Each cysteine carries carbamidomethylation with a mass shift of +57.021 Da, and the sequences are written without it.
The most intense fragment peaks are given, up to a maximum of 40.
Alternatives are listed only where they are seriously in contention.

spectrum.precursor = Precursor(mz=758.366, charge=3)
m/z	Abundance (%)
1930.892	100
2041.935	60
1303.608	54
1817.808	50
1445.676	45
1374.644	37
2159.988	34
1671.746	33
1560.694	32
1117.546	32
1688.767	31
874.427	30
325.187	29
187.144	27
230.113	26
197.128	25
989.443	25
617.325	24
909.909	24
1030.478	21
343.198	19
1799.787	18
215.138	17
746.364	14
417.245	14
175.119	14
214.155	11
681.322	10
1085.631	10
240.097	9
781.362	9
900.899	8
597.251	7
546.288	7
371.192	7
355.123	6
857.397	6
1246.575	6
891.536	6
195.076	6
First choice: ITQLEQDAAGEKDQEAEIER
Estimated confidence: near certain, 99%
PTMs: none
Calculated monoisotopic mass: 2272.0819 Da
Matched intensity: 87%
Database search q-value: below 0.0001
Source protein: Muscle-derived protein (Neurite-outgrowth-promoting) (SMACR_03969, A0A8S9A0R3)
Taxon: Sordaria macrospora
Measured neutral mass: 2272.076 Da
Peak identities:
175.12 y1
187.14 a2
197.13 b2-H2O
215.14 b2
230.11 internal TQ
325.19 b3-H2O
343.20 b3
371.19 internal QLE
417.25 y3
546.29 y4
617.33 y5
746.36 y6
857.40 y7-NH3
874.43 y7
900.90 y16-NH3++
989.44 y8
1117.55 y9
1246.58 y10
1303.61 y11
1374.64 y12
1445.68 y13
1560.69 y14
1671.75 y15-NH3
1688.77 y15
1799.79 y16-H2O
1817.81 y16
1930.89 y17
2041.94 y18-NH3
2159.99 y19

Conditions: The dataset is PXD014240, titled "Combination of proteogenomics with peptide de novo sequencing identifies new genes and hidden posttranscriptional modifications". The origin of the sample is Sordaria macrospora. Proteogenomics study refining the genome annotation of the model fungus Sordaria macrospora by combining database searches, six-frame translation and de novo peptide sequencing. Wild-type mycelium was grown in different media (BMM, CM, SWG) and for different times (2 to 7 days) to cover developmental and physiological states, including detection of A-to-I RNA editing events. Enzyme used for proteolysis: trypsin.